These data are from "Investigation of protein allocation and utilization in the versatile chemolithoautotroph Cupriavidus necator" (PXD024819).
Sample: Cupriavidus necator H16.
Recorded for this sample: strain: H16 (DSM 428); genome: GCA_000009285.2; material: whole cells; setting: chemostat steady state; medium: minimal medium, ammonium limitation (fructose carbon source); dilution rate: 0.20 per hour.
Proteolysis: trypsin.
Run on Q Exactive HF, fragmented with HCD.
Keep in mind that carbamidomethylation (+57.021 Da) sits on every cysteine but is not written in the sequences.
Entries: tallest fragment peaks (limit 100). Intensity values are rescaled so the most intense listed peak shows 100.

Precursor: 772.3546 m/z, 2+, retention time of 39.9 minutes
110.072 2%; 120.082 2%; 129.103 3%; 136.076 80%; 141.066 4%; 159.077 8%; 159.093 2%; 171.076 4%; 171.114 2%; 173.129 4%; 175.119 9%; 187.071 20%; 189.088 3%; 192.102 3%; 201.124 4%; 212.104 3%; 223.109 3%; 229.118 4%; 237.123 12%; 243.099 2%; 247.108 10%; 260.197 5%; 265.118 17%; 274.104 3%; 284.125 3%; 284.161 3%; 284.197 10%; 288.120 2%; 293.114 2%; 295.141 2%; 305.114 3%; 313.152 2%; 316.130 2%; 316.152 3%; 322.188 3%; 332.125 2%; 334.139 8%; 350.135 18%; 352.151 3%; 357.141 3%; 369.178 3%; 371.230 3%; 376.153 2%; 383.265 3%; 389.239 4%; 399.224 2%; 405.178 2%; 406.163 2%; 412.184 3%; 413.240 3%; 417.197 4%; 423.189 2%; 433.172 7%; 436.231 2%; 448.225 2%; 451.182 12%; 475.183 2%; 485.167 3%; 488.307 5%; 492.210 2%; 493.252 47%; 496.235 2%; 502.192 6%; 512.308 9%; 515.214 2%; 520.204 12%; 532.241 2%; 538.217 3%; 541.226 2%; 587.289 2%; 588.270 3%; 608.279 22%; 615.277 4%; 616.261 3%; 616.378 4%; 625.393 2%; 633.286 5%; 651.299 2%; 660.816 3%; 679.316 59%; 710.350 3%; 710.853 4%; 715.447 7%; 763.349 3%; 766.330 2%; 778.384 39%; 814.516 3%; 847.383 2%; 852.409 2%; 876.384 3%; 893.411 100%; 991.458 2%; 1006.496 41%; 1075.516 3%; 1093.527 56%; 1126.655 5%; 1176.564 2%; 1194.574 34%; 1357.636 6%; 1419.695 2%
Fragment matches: [(120.082, "imm(F)"), (136.076, "imm(Y)"), (159.077, "a2"), (171.076, "internal TS-H2O"), (171.114, "internal VA"), (173.129, "internal SI-CO"), (175.119, "y1"), (187.071, "b2"), (189.088, "internal TS"), (201.124, "internal SI"), (229.118, "internal ID"), (237.123, "internal YT-CO"), (247.108, "internal YT-H2O"), (265.118, "internal YT"), (293.114, "internal EY"), (316.152, "internal SID"), (322.188, "y2"), (332.125, "b3-H2O"), (334.139, "internal YTS-H2O"), (350.135, "b3"), (352.151, "internal YTS"), (399.224, "internal IDVA"), (417.197, "internal TSID"), (423.189, "a4"), (433.172, "b4-H2O"), (436.231, "y3"), (451.182, "b4"), (493.252, "y4"), (520.204, "b5-H2O"), (538.217, "b5"), (608.279, "y5"), (633.286, "b6-H2O"), (651.299, "b6"), (679.316, "y6"), (763.349, "precursor-H2O^2"), (766.330, "b7"), (778.384, "y7"), (847.383, "b8-H2O"), (876.384, "y8-NH3"), (893.411, "y8"), (1006.496, "y9"), (1075.516, "y10-H2O"), (1093.527, "y10"), (1176.564, "y11-H2O"), (1194.574, "y11"), (1357.636, "y12")]
Candidates, best first: {"GEYTSIDVADGNFR": "firm, 99%"}
PTMs: none; Elemental formula: C66H98N18O25; Calculated mass: 1542.6951 Da; Mass error: -0.3 ppm; Explained intensity: 80%; Source protein: Dienelactone hydrolase family protein (H16_A2215, Q0K9K9); Position in protein: 2-15; Order not shown by the fragments: G1-E2
Probably mixed in: FDPHRHQAISMVPADQEPNTVVTVLQR/4 at m/z 772.15, with y5 616.378, y6 715.447, y7 814.516, y10 1126.655, b12 1419.695